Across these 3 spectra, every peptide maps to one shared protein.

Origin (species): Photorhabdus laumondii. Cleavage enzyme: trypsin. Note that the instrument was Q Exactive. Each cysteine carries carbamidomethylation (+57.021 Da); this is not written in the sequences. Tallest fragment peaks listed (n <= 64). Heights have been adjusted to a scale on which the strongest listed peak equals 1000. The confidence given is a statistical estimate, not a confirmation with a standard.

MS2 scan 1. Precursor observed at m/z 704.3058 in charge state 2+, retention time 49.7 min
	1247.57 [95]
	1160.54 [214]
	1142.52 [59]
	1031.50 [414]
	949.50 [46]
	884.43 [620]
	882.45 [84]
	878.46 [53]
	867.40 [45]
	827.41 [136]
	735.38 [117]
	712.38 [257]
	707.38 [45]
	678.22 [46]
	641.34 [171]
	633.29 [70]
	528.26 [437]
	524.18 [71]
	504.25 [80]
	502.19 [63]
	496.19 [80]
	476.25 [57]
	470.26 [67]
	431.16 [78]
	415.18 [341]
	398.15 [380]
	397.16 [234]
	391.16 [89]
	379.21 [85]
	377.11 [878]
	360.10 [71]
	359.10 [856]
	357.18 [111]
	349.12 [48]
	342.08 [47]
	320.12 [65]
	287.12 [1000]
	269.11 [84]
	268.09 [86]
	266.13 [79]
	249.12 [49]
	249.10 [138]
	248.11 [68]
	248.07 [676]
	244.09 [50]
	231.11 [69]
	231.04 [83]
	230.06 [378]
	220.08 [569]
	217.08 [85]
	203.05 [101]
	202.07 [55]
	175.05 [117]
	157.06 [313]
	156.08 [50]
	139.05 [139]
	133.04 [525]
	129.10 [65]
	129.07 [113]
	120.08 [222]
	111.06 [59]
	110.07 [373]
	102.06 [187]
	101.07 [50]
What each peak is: y2 +HM (287.12), y3 +Q (415.18), y4 +I (528.26), y5 +I (641.34), y6 +A (712.38), y7 +D (827.41), y8 +G (884.43), y9 +F (1031.50), y10 +E (1160.54), y11 +S (1247.57), b2 +CS (248.07), b3 +E (377.11), b4 +F (524.18), y2-18 (269.11), y3-18 (397.16), y3-17 (398.15), y8-17 (867.40), y10-18 (1142.52), b2-18 (230.06), b3-18 (359.10), b6-18 (678.22), a1 (133.04), a2 (220.08), a3 (349.12), a4 (496.19), internal SE (217.08), internal GDA (244.09), internal QH (266.13), internal FGD (320.12), internal GDAI (357.18), internal IQH (379.21), internal FGDA (391.16), imm. Q (101.07), imm. E (102.06), imm. H (110.07), imm. F (120.08), b3-18 M+1 (360.10)
Likeliest peptide: CSEFGDAIIQHM [0.99]

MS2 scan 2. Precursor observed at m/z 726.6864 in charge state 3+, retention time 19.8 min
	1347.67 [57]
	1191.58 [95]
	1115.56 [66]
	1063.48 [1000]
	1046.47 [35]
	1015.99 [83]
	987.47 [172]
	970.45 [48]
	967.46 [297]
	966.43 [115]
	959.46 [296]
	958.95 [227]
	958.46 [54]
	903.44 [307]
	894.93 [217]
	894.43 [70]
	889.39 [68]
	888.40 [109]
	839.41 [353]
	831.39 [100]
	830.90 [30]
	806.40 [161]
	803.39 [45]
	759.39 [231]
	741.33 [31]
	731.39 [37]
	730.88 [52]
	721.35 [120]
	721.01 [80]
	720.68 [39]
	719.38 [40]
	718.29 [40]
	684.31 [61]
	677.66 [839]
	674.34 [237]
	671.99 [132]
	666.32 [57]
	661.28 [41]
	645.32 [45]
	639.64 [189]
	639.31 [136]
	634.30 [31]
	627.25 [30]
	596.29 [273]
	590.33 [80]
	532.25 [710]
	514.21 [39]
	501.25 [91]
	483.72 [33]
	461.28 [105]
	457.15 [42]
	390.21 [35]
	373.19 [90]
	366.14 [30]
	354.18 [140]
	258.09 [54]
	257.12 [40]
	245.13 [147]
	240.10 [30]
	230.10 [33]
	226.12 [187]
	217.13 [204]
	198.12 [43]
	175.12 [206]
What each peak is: y1 +R (175.12), y4 +GTK (461.28), y5 +E (590.33), y7 +SE (806.40), y8 +C (966.43), y8(2+) (483.72), y9 +P (1063.48), y9(2+) (532.25), y10 +K (1191.58), y10(2+) (596.29), y12 +GV (1347.67), y12(2+) (674.34), y13(2+) +I (730.88), y14(2+) +G (759.39), y15(2+) +C (839.41), y16(2+) +Q (903.44), y17(2+) +Q (967.46), y17(3+) (645.32), y18(2+) +P (1015.99), y18(3+) (677.66), b2 +FP (245.13), b3 +Q (373.19), b4 +Q (501.25), b5 +C (661.28), b6 +G (718.29), b7 +I (831.39), b8 +G (888.40), b9 +V (987.47), b10 +K (1115.56), y15-17(2+) (830.90), y16-18(2+) (894.43), y16-17(2+) (894.93), y17-18(2+) (958.46), y17-17(2+) (958.95), b9-17 (970.45), b13-18(2+) (721.35), a2 (217.13), a7 (803.39), parent-18(3+) (720.68), parent-17(3+) (721.01), internal PQ-28 (198.12), internal PQ (226.12), internal PC-28 (230.10), internal QQ (257.12), internal PC (258.09), internal PQQ (354.18), internal PQQC (514.21), internal PQQCGI (684.31), y13(2+) M+1 (731.39), y17-17(2+) M+1 (959.46)
Likeliest peptide: FPQQCGIGVKPCSEEGTKR [0.99]

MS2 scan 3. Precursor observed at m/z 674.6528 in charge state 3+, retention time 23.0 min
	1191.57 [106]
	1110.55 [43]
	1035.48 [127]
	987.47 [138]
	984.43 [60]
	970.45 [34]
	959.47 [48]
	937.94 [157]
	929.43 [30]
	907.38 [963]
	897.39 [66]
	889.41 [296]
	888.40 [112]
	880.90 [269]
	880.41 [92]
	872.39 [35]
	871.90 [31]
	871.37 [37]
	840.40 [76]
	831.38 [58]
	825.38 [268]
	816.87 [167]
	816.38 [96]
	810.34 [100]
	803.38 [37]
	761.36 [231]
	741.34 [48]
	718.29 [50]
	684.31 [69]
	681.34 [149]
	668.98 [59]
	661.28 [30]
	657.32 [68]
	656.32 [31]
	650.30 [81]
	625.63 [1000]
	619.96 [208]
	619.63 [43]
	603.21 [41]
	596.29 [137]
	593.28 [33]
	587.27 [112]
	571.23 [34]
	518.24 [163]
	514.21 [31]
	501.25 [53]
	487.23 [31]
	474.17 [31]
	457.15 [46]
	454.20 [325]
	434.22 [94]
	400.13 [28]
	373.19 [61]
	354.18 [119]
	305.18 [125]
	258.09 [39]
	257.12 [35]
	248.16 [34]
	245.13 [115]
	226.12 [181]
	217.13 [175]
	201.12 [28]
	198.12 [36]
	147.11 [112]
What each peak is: y1 +K (147.11), y2 +T (248.16), y3 +G (305.18), y4 +E (434.22), y6 +SE (650.30), y7 +C (810.34), y8 +P (907.38), y8(2+) (454.20), y9 +K (1035.48), y9(2+) (518.24), y11 +GV (1191.57), y11(2+) (596.29), y13(2+) +GI (681.34), y14(2+) +C (761.36), y15(2+) +Q (825.38), y16(2+) +Q (889.41), y16(3+) (593.28), y17(2+) +P (937.94), y17(3+) (625.63), b2 +FP (245.13), b3 +Q (373.19), b4 +Q (501.25), b5 +C (661.28), b6 +G (718.29), b7 +I (831.38), b8 +G (888.40), b9 +V (987.47), y15-18(2+) (816.38), y15-17(2+) (816.87), y16-18(2+) (880.41), y16-17(2+) (880.90), b8-17 (871.37), b9-17 (970.45), a2 (217.13), a7 (803.38), a9 (959.47), parent-17(3+) (668.98), internal PQ-28 (198.12), internal PQ (226.12), internal QQ (257.12), internal PC (258.09), internal PQQ (354.18), internal PCSE (474.17), internal PQQC (514.21), internal PQQCG (571.23), internal PCSEE (603.21), internal PQQCGI (684.31), b8-17 M+1 (872.39)
Likeliest peptide: FPQQCGIGVKPCSEEGTK [0.99]

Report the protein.
Isocitrate dehydrogenase [NADP] (GPY51_01380, A0A6L9JME1).

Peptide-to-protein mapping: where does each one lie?
FPQQCGIGVKPCSEEGTK (191-208), FPQQCGIGVKPCSEEGTKR (191-209), CSEFGDAIIQHM (406-417).

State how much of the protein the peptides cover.
Together they cover 31 out of 417 residues (7%).